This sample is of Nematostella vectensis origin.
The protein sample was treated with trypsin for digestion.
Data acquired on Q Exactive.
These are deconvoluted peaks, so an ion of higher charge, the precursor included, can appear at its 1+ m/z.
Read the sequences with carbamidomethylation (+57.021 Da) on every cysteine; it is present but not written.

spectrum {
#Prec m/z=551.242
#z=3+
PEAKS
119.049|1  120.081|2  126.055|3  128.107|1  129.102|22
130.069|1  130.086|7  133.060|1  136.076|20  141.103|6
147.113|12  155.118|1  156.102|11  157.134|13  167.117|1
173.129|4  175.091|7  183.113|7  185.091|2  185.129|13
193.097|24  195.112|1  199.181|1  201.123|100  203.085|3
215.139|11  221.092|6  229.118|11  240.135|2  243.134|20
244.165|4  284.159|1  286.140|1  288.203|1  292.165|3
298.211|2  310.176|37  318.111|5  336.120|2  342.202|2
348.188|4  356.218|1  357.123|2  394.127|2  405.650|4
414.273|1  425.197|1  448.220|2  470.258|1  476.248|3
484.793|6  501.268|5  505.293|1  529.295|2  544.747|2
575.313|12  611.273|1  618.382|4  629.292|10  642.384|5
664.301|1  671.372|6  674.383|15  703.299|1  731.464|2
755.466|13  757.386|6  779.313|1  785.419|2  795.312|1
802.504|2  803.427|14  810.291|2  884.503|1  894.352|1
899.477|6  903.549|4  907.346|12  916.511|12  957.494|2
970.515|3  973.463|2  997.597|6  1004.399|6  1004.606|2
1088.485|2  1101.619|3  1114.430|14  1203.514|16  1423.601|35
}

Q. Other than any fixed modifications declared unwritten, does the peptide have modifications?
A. No, none.

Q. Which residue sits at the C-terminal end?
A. Lysine, i.e. K.

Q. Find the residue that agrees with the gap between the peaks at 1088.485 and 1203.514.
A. Observed difference: 115.029. Matching residue: aspartate (D). Residue mass: 115.027.

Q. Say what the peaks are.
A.
147.11  y1
310.18  y2
629.29  y5
757.39  y6
973.46  y8
1088.49  y9
544.75  y9++
1203.51  y10
1423.60  y12
229.12  b2
286.14  b3
129.10  y1-H2O
130.09  y1-NH3
292.17  y2-H2O
703.30  y12-H2O++
201.12  a2
193.10  int(GY-CO)
221.09  int(GY)
336.12  int(GYD)
448.22  int(KGFD)
120.08  F immonium
136.08  Y immonium

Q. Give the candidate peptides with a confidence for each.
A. DIGYDDSEKGFDYK
Confidence: almost certain

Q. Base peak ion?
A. m/z: 201.123 | Ion: a2 | Description: the first 2 residues (DI), charge 1+, minus CO

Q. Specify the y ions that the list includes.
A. y1, y2, y5, y6, y8, y9, y10 and y12.

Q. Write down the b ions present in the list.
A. b2 and b3.